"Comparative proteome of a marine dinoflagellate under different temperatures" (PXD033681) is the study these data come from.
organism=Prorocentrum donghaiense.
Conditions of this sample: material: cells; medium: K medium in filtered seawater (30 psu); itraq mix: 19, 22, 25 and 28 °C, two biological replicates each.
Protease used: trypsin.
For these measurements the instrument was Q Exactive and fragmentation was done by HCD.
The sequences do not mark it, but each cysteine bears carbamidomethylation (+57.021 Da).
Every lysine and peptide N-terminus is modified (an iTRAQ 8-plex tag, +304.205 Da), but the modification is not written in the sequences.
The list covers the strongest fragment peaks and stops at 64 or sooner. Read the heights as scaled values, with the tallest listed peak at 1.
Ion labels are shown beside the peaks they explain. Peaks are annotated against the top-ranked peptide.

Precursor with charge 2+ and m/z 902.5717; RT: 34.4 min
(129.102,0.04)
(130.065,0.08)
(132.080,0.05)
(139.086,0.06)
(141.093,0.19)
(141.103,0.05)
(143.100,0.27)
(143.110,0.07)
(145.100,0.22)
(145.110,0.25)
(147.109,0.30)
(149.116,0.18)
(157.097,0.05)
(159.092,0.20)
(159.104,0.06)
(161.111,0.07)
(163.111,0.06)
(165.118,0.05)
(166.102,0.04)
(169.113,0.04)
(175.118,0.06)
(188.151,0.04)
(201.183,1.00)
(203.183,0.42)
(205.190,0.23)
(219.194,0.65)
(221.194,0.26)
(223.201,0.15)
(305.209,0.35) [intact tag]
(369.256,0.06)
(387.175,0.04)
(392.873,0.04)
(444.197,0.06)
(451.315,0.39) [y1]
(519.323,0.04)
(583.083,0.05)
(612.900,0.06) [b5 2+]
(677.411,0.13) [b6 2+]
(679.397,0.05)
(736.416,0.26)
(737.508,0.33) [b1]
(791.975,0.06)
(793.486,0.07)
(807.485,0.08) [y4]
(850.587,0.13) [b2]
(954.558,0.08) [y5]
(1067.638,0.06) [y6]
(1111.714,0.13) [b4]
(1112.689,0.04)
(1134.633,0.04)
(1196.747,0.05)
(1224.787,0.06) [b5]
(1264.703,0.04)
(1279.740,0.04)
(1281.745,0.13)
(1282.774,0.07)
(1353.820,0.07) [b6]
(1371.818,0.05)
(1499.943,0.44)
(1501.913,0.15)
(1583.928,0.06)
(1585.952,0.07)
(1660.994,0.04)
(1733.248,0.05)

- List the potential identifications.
    KLFNLEK: 95%

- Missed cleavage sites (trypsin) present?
  1, after K1.

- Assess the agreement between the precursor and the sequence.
  The error is -5.4 ppm, given a calculated m/z of 902.5766.